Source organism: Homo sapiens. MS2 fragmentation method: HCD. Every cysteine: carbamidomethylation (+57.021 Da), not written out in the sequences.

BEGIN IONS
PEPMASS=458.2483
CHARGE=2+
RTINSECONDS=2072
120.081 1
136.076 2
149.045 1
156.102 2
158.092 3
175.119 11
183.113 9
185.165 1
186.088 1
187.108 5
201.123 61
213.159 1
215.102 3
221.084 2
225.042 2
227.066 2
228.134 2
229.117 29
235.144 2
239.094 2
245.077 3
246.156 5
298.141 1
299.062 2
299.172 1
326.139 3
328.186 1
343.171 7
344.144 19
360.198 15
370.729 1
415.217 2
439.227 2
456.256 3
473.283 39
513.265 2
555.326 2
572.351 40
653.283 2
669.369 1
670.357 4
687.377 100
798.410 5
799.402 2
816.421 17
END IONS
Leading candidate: VEDVLNAR 99%
Monoisotopic mass: 914.4821 Da
Bond coverage: 7 of 7
Organism: Homo sapiens
Order taken from the database: none
Marked peaks:
158.092: y1-NH3
175.119: y1
185.165: int. VL-CO
186.088: int. NA
187.108: int. DV-CO
201.123: a2
213.159: int. VL
215.102: int. DV
227.066: int. ED-H2O
228.134: int. LN
229.117: b2
245.077: int. ED
246.156: y2
299.172: int. LNA
328.186: int. DVL
343.171: y3-NH3
344.144: b3
360.198: y3
456.256: y4-NH3
473.283: y4
555.326: y5-NH3
572.351: y5
669.369: y6-H2O
670.357: y6-NH3
687.377: y6
798.410: y7-H2O
816.421: y7